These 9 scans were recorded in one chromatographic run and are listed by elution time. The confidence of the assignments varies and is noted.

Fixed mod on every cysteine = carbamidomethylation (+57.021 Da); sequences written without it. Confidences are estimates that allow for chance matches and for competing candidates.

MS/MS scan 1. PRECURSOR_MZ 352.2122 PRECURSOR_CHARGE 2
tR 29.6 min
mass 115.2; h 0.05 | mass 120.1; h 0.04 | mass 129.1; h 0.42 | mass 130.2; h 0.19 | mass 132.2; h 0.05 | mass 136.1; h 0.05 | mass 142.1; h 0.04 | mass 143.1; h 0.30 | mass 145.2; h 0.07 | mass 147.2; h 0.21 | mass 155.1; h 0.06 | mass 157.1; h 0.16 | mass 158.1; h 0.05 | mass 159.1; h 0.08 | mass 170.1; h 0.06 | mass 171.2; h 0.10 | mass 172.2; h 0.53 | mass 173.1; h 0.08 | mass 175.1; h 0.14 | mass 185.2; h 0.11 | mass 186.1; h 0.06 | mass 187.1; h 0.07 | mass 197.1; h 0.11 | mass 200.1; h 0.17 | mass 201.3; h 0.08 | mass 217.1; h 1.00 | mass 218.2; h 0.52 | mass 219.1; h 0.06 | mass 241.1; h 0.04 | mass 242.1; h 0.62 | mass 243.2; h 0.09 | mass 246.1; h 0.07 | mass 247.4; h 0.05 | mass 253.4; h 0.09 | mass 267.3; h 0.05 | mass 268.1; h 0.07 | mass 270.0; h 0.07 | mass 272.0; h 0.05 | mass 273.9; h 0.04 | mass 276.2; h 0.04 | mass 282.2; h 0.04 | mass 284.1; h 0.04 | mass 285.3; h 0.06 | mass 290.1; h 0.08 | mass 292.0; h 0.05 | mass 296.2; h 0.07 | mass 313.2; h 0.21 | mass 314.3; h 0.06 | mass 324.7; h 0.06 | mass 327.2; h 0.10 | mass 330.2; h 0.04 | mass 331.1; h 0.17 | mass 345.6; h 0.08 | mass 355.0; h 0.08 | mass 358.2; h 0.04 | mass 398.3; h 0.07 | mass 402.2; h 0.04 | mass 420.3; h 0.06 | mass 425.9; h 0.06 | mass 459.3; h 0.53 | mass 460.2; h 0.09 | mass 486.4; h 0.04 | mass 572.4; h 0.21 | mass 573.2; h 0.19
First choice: MLGALAK (prob. 0.99)
Matched intensity: 42%; From protein: Protein translocase subunit SecA (secA, B7KUB4); Taxon: Methylorubrum extorquens; Measured neutral mass: 702.410 Da
Fragment assignments: 147.2 -> y1, 218.2 -> y2, 331.1 -> y3, 402.2 -> y4, 459.3 -> y5, 572.4 -> y6, 129.1 -> y1-H2O, 200.1 -> y2-H2O, 313.2 -> y3-H2O, 284.1 -> b3-H2O, 217.1 -> a2, 460.2 -> y5 isotope

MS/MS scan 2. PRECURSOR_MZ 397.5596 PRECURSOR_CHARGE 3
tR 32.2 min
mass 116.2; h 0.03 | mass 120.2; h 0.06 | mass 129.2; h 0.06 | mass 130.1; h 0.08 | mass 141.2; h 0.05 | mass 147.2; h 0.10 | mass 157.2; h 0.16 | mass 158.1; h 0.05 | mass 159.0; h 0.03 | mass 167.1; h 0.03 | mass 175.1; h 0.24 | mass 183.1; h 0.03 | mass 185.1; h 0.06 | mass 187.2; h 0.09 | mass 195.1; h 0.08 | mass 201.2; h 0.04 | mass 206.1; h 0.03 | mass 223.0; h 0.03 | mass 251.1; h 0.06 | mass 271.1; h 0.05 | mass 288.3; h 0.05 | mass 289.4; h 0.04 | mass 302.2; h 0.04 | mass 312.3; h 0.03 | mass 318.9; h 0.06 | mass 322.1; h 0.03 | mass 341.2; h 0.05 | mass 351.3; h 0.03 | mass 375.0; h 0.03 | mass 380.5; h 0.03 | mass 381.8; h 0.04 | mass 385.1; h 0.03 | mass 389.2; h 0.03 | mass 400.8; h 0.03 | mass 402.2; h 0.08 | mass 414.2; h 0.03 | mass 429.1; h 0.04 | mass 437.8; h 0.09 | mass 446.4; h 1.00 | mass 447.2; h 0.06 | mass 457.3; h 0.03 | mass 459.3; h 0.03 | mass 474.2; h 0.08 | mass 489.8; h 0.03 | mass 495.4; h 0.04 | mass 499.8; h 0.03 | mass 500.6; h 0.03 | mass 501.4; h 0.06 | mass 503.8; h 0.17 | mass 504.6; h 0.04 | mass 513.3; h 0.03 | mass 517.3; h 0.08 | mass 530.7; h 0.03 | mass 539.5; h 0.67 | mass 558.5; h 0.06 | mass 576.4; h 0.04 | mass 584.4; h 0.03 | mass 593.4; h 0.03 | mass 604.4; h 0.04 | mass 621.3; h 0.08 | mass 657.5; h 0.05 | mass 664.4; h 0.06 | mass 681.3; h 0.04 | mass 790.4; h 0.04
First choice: IADNRGYLLR (prob. 0.99)
Matched intensity: 50%; Measured neutral mass: 1189.657 Da
Fragment assignments: 175.1 -> y1, 288.3 -> y2, 621.3 -> y5, 446.4 -> y7++, 503.8 -> y8++, 539.5 -> y9++, 185.1 -> b2, 414.2 -> b4, 790.4 -> b7, 157.2 -> a2 or y1-H2O

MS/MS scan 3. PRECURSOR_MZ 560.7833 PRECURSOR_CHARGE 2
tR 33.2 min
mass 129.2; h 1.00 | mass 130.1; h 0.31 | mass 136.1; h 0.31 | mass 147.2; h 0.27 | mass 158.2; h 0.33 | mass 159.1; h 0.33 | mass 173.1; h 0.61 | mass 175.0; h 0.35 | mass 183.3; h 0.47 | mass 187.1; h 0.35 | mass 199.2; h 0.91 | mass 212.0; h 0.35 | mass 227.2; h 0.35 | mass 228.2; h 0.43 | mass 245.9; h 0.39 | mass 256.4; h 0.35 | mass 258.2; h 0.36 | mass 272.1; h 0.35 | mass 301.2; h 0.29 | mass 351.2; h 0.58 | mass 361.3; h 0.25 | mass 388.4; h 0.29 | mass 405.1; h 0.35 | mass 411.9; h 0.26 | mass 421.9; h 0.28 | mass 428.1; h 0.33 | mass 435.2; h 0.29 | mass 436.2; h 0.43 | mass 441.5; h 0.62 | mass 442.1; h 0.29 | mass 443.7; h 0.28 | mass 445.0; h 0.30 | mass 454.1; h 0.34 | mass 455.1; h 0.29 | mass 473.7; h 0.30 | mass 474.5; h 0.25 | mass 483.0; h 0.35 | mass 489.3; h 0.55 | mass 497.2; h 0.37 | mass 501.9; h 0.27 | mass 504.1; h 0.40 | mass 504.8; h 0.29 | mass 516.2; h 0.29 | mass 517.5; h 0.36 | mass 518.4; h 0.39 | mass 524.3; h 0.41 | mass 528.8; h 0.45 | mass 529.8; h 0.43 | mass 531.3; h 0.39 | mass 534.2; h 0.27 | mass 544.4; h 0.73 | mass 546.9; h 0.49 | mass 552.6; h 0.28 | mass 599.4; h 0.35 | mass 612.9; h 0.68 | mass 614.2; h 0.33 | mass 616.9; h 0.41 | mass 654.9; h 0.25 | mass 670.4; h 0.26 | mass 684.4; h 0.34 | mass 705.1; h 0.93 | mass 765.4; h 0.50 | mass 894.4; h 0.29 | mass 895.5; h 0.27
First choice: no peptide assigned
Measured neutral mass: 1119.552 Da

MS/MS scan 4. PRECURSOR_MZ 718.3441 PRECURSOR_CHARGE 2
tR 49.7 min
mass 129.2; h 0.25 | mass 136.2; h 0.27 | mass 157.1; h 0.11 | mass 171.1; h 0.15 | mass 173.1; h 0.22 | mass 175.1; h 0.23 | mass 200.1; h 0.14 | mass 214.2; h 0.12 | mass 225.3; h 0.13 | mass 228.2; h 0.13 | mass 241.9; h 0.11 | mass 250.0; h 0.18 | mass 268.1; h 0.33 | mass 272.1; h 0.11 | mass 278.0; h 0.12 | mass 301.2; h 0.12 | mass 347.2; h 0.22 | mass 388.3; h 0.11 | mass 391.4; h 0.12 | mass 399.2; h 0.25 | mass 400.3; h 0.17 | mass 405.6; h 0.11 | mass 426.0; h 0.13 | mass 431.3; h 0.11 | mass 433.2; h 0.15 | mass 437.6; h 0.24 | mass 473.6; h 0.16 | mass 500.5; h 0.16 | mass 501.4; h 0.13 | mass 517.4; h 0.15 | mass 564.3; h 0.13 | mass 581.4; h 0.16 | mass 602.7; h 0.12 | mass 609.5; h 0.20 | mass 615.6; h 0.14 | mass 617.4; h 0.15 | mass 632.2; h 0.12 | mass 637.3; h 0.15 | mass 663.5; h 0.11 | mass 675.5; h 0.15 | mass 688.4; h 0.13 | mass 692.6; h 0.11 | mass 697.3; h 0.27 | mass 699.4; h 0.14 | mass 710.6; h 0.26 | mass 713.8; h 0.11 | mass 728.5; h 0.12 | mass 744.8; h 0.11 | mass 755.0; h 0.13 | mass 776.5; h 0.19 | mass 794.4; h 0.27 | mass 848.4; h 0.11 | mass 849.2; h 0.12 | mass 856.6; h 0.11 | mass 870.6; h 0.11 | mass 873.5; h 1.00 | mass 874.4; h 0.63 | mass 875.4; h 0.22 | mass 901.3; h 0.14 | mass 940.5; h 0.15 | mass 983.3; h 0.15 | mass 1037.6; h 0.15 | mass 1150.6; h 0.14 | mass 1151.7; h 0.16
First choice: ATINYPFEMGHR (prob. 0.85)
Matched intensity: 31%; From protein: NADH-quinone oxidoreductase subunit I (nuoI, A9W1M5); Taxon: Methylorubrum extorquens; Measured neutral mass: 1434.674 Da
Fragment assignments: 175.1 -> y1, 500.5 -> y4, 776.5 -> y6, 873.5 -> y7, 437.6 -> y7++, 1150.6 -> y9, 173.1 -> b2, 157.1 -> y1-H2O, 268.1 -> b3-H2O, 136.2 -> imm. Y, 874.4 -> y7 isotope

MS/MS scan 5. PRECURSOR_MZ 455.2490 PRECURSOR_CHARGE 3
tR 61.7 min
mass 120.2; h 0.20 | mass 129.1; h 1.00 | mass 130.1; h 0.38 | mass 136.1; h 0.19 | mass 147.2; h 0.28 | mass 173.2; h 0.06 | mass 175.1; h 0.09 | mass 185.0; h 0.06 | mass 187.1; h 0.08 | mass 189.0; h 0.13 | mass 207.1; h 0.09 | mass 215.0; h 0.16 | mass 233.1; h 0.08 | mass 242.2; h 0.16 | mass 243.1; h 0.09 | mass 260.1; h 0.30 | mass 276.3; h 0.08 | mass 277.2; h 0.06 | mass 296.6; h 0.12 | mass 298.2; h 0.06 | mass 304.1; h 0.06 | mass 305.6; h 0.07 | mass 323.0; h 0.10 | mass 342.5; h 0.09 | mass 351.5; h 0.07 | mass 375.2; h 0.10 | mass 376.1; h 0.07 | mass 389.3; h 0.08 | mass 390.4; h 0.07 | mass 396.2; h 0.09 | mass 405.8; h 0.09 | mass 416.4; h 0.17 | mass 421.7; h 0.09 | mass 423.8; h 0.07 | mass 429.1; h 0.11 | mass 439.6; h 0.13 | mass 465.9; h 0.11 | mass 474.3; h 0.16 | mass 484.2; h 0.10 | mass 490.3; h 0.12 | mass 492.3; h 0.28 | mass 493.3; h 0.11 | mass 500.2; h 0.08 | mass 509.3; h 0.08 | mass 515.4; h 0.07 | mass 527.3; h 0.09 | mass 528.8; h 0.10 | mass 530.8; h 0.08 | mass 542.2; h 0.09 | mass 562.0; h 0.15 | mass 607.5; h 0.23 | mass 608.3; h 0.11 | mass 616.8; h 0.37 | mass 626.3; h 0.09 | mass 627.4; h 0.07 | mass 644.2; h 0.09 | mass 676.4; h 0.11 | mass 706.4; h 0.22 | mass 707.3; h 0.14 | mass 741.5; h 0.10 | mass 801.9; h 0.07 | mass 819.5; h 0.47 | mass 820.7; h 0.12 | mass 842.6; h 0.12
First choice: MGDLKLVDTMIK (prob. 0.99)
Matched intensity: 45%; Measured neutral mass: 1362.725 Da
Fragment assignments: 147.2 -> y1, 260.1 -> y2, 492.3 -> y4, 607.5 -> y5, 706.4 -> y6, 819.5 -> y7, 530.8 -> y9++, 616.8 -> y11++, 189.0 -> b2, 304.1 -> b3, 129.1 -> y1-H2O, 242.2 -> y2-H2O, 527.3 -> b5-H2O, 474.3 -> y8++ or y4-H2O, 493.3 -> y4 isotope, 608.3 -> y5 isotope

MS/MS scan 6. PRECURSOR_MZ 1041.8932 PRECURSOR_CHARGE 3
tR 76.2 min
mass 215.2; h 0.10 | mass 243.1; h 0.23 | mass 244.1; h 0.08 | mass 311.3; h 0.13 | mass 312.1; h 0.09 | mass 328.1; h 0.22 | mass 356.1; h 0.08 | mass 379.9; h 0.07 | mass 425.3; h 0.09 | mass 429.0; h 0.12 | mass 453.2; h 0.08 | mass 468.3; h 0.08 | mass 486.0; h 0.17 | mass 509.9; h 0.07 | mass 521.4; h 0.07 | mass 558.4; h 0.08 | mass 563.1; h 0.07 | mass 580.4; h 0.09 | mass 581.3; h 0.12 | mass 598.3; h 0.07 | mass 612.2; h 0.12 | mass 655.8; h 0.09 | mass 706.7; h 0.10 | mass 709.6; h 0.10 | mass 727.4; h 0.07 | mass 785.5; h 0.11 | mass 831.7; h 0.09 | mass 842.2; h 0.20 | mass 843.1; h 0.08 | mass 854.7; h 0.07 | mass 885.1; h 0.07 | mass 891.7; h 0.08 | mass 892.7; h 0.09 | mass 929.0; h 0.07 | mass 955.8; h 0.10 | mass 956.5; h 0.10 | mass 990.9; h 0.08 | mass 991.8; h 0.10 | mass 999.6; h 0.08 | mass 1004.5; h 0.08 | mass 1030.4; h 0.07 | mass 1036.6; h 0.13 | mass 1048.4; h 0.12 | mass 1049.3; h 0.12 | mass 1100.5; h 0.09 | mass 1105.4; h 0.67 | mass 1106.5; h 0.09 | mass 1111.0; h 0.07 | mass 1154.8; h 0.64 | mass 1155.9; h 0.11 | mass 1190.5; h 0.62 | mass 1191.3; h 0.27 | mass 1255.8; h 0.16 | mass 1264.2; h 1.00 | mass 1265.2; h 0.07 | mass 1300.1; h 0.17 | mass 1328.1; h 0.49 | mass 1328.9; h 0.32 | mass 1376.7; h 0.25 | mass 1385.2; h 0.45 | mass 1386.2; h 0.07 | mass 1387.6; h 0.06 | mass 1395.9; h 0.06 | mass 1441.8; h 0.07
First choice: GGGALNGAFAVNNAGAVIGTTSPGVIVVSGPSRR (prob. 0.99)
Matched intensity: 48%; From protein: Porin (BK022_18035, A0A1S1P3A5); Taxon: Methylorubrum extorquens; Measured neutral mass: 3122.658 Da
Fragment assignments: 379.9 -> y7++, 486.0 -> y9++, 706.7 -> y14++, 785.5 -> y16++, 842.2 -> y17++, 891.7 -> y18++, 955.8 -> y20++, 1048.4 -> y22++, 1105.4 -> y23++, 1154.8 -> y24++, 1190.5 -> y25++, 1328.1 -> y28++, 1385.2 -> y29++, 243.1 -> b4, 356.1 -> b5, 598.3 -> b8, 1441.8 -> b17, 999.6 -> b23++, 453.2 -> b6-NH3, 580.4 -> b8-H2O, 581.3 -> b8-NH3, 727.4 -> b9-H2O, 215.2 -> a4, 990.9 -> y21++ or b23-H2O++

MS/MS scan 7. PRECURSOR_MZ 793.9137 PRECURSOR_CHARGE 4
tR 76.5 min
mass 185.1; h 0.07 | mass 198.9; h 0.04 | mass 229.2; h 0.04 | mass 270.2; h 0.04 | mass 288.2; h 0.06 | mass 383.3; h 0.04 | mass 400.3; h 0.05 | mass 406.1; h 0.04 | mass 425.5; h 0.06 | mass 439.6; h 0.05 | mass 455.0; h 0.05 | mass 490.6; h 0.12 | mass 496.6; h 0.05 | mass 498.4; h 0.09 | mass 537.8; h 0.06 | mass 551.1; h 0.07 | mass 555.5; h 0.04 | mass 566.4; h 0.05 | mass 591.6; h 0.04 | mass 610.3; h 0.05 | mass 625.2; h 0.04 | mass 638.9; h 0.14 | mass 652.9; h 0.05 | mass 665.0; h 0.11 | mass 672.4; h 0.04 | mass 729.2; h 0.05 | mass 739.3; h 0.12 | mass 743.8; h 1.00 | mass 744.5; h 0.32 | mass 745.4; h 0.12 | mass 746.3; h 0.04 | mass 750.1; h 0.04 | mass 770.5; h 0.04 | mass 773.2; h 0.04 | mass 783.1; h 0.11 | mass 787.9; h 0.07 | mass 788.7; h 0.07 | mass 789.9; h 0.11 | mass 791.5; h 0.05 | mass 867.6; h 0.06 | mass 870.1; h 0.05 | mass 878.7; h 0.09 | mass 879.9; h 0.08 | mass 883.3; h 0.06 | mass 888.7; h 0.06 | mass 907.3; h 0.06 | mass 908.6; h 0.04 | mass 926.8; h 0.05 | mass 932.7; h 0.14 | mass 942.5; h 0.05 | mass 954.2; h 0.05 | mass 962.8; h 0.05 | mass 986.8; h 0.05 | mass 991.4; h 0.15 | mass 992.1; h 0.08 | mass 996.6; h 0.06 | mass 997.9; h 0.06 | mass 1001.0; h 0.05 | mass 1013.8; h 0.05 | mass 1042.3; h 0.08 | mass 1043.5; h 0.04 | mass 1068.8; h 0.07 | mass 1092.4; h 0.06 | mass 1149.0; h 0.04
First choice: SDPREIELKLECEPSDLAVLQDHPLLR (prob. 0.98)
Matched intensity: 16%; Measured neutral mass: 3171.626 Da
Fragment assignments: 288.2 -> y2, 498.4 -> y4, 878.7 -> y7, 739.3 -> y13++, 996.6 -> y17++, 665.0 -> y17+++, 783.1 -> y20+++, 1068.8 -> b9, 1042.3 -> b18++, 185.1 -> b2-H2O

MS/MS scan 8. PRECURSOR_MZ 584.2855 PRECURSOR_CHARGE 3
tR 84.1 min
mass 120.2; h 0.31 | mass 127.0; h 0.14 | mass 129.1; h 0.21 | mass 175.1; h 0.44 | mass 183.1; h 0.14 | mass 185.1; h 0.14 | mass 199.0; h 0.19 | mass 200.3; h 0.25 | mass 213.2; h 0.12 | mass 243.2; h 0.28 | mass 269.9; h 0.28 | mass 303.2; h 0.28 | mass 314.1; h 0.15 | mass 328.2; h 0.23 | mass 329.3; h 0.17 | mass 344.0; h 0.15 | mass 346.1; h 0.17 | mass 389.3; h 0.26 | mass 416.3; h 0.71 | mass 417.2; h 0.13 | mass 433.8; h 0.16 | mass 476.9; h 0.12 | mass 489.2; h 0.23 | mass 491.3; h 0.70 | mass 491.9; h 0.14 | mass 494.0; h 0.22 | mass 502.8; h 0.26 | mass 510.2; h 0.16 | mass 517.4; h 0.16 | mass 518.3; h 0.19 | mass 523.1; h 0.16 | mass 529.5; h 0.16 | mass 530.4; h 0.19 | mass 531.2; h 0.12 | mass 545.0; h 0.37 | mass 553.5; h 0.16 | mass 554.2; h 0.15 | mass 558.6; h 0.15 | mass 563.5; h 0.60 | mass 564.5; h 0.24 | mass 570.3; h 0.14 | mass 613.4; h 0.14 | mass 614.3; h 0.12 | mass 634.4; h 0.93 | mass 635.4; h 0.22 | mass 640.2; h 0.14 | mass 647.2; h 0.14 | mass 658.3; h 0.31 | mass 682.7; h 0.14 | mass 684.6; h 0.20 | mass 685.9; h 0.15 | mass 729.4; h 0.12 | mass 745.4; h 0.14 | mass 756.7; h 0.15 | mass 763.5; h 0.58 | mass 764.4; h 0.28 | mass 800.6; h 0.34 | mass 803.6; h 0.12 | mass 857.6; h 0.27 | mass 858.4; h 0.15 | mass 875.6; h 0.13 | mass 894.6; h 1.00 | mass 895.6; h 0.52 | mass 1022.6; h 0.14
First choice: AQDTEIAQMEAFLQR (prob. 0.99)
Matched intensity: 47%; From protein: DUF305 domain-containing protein (BK022_02260, A0A1S1P9T7); Taxon: Methylorubrum extorquens; Measured neutral mass: 1749.835 Da
Fragment assignments: 175.1 -> y1, 303.2 -> y2, 563.5 -> y4, 634.4 -> y5, 763.5 -> y6, 894.6 -> y7, 1022.6 -> y8, 200.3 -> b2, 658.3 -> b6, 729.4 -> b7, 857.6 -> b8, 745.4 -> y6-H2O, 183.1 -> b2-NH3, 416.3 -> y3 or b4, 120.2 -> imm. F, 564.5 -> y4 isotope, 635.4 -> y5 isotope, 764.4 -> y6 isotope, 895.6 -> y7 isotope

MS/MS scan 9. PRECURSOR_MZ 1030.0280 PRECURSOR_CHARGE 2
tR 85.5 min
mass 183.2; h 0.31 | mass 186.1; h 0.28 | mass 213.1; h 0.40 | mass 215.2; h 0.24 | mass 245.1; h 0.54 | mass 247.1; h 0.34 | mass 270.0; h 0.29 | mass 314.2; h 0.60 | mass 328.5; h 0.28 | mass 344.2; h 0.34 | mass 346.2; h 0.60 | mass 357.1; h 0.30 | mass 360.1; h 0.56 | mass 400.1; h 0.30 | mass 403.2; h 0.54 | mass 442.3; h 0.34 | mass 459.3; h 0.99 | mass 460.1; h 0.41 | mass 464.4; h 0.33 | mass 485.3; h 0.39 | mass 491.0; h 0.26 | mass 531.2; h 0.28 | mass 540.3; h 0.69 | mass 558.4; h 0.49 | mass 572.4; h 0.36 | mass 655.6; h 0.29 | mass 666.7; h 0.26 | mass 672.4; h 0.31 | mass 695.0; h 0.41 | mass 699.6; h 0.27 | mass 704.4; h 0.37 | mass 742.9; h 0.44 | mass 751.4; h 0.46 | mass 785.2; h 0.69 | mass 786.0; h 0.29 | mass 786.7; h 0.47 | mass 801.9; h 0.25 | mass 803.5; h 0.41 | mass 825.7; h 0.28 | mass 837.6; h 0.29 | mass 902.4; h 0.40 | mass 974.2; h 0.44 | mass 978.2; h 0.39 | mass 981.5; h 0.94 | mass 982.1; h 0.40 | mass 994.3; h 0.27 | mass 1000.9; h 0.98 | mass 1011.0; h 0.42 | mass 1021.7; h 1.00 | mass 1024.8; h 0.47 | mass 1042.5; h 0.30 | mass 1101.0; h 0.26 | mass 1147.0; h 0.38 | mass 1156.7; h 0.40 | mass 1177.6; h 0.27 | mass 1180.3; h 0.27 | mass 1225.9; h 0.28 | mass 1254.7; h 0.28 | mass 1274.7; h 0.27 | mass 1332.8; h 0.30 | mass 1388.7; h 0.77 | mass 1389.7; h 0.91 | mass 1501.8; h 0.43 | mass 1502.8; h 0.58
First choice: VDMLVIGGGMANTFLHAQGK (prob. 0.90)
Matched intensity: 27%; From protein: Phosphoglycerate kinase (pgk, A9W5A7); Taxon: Methylorubrum extorquens; Measured neutral mass: 2058.041 Da
Fragment assignments: 403.2 -> y4, 540.3 -> y5, 1274.7 -> y12, 666.7 -> y13++, 1388.7 -> y14, 695.0 -> y14++, 1501.8 -> y15, 751.4 -> y15++, 215.2 -> b2, 346.2 -> b3, 459.3 -> b4, 558.4 -> b5, 186.1 -> y2-H2O, 314.2 -> y3-H2O, 460.1 -> b4 isotope

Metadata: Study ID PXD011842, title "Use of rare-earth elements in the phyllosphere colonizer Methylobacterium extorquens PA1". This one is from Methylorubrum extorquens PA1. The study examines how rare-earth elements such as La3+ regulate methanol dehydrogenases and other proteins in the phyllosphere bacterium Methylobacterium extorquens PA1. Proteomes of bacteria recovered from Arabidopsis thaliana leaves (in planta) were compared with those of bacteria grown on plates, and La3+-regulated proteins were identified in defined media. Protease: trypsin. Tandem mass spectra were obtained on Orbitrap Fusion by means of HCD fragmentation. Fragment masses are of low resolution, good to about 0.5 m/z.